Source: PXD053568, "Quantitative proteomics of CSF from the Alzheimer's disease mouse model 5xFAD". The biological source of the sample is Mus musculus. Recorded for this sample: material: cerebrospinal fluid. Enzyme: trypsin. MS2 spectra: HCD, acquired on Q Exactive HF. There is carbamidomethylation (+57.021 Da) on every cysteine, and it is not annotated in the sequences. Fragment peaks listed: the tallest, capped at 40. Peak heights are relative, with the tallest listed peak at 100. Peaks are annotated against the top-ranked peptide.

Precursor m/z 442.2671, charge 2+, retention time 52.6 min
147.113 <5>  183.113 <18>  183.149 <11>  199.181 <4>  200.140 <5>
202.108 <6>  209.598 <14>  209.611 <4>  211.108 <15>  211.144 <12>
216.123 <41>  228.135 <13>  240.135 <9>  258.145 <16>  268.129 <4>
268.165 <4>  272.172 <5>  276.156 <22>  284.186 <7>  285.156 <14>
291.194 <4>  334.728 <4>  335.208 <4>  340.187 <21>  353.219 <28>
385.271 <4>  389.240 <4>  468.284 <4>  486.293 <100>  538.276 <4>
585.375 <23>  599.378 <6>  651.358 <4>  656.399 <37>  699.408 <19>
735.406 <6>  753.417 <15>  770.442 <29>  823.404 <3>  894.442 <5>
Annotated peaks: y1 +K 147.113; y2 +E 276.156; y3 +I 389.240; y4 +P 486.293; y5 +L 599.378; y6 +G 656.399; y7 +N 770.442; b2 +LN 228.135; b3 +G 285.156; y2-H2O 258.145; y4-H2O 468.284; y7-NH3 753.417; b2-NH3 211.108; b3-NH3 268.129; a2 200.140; internal LP-CO 183.149; internal LP 211.144; internal GLP 268.165; internal PIE 340.187
Rank 1: LNGLPIEK
Confidence: 99%
Formula: C40H70N10O12; Calculated mass: 882.5175 Da; Mass error: +2.5 ppm; Intensity explained: 61%; Bond coverage: 7 of 7; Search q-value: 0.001; Measured neutral mass: 882.520 Da; Order not fixed by the main ion series: none